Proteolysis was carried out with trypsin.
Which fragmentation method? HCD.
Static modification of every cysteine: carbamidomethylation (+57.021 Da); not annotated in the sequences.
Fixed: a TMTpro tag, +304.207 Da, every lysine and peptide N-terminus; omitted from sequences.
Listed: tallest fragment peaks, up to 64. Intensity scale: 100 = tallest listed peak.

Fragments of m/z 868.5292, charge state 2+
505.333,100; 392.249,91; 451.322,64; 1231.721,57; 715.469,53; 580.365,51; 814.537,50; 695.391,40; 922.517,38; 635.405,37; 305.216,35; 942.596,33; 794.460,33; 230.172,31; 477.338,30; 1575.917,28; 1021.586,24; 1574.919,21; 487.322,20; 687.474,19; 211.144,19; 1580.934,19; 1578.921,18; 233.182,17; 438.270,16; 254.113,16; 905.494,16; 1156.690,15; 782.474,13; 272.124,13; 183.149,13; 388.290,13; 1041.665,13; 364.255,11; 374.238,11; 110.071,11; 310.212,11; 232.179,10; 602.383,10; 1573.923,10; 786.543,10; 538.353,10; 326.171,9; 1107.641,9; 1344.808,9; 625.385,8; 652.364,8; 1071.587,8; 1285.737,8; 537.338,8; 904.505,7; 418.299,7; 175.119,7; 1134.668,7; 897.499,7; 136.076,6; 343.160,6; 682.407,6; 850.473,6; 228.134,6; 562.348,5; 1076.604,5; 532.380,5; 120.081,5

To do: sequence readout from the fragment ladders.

The precursor sits at m/z 868.5292 with charge 2+, so the neutral mass is 1735.044 Da.

y series, C-terminal residue first, counted from water plus a proton (19.018):
y1 451.322: +432.304 = K(+304.21)
y2 580.365: +129.043 = E
y3 695.391: +115.026 = D
y4 794.460: +99.069 = V
y5 922.517: +128.057 = Q
y6 1021.586: +99.069 = V
y7 1134.668: +113.082 = L/I
y8 1231.721: +97.053 = P
y9 1344.808: +113.087 = L/I
Whole peptide (MH+) minus the last y ion: 391.24 = S with the terminal +304.21

Take a proton (1.007) as the start and read the b series from the N-terminus:
b1 392.249: +391.242 = S with the terminal +304.21
b2 505.333: +113.084 = L/I
b3 602.383: +97.050 = P
b4 715.469: +113.086 = L/I
b5 814.537: +99.068 = V
b6 942.596: +128.059 = Q
b7 1041.665: +99.069 = V
b8 1156.690: +115.025 = D
b9 1285.737: +129.047 = E
Gap from the last b ion to MH+ - H2O: 432.30 = K(+304.21)

This spectrum was matched to SLPLVQVDEK, which has a computed mass of 1735.038 Da. Note that the steps do not separate L from I.

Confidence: confident, 99%
Peak assignments: 451.322 y1, 580.365 y2, 695.391 y3, 794.460 y4, 922.517 y5, 1021.586 y6, 1134.668 y7, 1231.721 y8, 1344.808 y9, 392.249 b1, 505.333 b2, 602.383 b3, 715.469 b4, 814.537 b5, 942.596 b6, 1041.665 b7, 1156.690 b8, 1285.737 b9, 562.348 y2-H2O, 904.505 y5-H2O, 905.494 y5-NH3, 487.322 b2-H2O, 364.255 a1, 477.338 a2, 687.474 a4, 786.543 a5, 183.149 int LP-CO, 211.144 int LP, 228.134 int VQ, 310.212 int PLV, 343.160 int QVD, 438.270 int PLVQ, 537.338 int PLVQV, 652.364 int PLVQVD, 305.216 cleaved tag